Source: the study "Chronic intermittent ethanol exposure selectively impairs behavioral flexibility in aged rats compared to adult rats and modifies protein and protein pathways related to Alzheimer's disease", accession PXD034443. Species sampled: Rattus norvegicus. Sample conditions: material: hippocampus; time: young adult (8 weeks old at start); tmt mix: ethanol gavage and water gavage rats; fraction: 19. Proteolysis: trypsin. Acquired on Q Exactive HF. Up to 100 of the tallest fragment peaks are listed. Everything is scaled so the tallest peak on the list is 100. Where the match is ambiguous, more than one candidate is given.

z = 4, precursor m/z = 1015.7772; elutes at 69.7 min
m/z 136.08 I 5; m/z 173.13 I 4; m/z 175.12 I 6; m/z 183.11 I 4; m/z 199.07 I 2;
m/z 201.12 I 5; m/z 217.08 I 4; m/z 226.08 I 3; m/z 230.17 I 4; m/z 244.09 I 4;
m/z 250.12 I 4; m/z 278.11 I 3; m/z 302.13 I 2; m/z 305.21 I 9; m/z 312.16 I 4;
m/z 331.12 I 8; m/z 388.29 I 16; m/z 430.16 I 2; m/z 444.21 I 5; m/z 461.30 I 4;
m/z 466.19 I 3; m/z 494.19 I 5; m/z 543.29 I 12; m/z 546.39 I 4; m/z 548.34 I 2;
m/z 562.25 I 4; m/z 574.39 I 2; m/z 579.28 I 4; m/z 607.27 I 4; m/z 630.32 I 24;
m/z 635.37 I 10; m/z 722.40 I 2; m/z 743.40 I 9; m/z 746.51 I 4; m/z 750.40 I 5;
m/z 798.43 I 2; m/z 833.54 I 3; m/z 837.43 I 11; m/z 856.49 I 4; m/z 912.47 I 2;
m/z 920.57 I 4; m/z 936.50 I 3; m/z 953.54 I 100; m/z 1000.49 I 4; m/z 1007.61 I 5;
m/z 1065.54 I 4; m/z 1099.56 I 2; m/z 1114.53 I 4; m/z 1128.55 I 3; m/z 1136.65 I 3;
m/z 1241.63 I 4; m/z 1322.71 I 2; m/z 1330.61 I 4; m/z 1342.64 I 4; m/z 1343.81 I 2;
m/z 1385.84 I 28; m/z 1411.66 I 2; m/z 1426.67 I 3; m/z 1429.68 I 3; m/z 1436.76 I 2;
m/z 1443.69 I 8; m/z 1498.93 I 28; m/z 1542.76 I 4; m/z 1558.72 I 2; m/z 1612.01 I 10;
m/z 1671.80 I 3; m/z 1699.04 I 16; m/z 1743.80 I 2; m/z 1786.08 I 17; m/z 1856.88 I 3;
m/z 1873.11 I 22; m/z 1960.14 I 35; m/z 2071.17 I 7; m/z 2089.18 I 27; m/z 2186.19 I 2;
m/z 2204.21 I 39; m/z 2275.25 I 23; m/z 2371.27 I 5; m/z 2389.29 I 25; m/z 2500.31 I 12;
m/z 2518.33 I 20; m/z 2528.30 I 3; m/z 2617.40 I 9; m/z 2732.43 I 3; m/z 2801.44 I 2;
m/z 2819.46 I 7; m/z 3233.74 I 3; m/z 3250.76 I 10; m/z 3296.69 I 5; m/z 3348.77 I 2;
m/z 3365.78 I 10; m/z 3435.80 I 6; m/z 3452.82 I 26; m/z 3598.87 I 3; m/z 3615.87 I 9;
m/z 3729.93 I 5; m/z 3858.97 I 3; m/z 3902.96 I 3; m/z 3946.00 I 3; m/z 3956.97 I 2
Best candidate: ISENYSDK[+304.2071]SDVENADESSSSILK[+304.2071]PLISPAAER - secure, 99%
Modifications: a TMTpro tag on K8 and a TMTpro tag on K23 | Share of listed intensity explained: 77% | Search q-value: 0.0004 | From protein: Electrogenic sodium bicarbonate cotransporter 1 (Slc4a4, Q9JI66) | Residues: 60-91 | Protein's organism: Rattus norvegicus | Observed mass: 4059.080 Da | Order not fixed by the main ion series: I1-S2, E3-N4, S6-K8, P28-E31
Peaks accounted for:
175.12  y1
543.29  y5
630.32  y6
743.40  y7
856.49  y8
953.54  y9
1385.84  y10
1498.93  y11
1612.01  y12
1699.04  y13
1786.08  y14
1873.11  y15
1960.14  y16
2089.18  y17
2204.21  y18
2275.25  y19
2389.29  y20
2518.33  y21
2617.40  y22
2732.43  y23
2819.46  y24
201.12  b2
444.21  b4
607.27  b5
1241.63  b8
1443.69  b10
1542.76  b11
1671.80  b12
1856.88  b14
2071.17  y17-H2O
2186.19  y18-H2O
2371.27  y20-H2O
2500.31  y21-H2O
2801.44  y24-H2O
3233.74  y25-H2O
3348.77  y26-H2O
3435.80  y27-H2O
3598.87  y28-H2O
183.11  b2-H2O
312.16  b3-H2O
1426.67  b10-NH3
173.13  a2
579.28  a5
199.07  internal SE-H2O
217.08  internal SE
226.08  internal EN-H2O
244.09  internal EN
250.12  internal NY-CO
278.11  internal NY
331.12  internal SEN
430.16  internal ENAD
494.19  internal SENY
546.39  internal LK[+304.2071]
548.34  internal DK[+304.2071]
635.37  internal SDK[+304.2071]
722.40  internal SDK[+304.2071]S
746.51  internal SILK[+304.2071]
750.40  internal DK[+304.2071]SD
798.43  internal YSDK[+304.2071]
136.08  Imm-Y
305.21  whole tag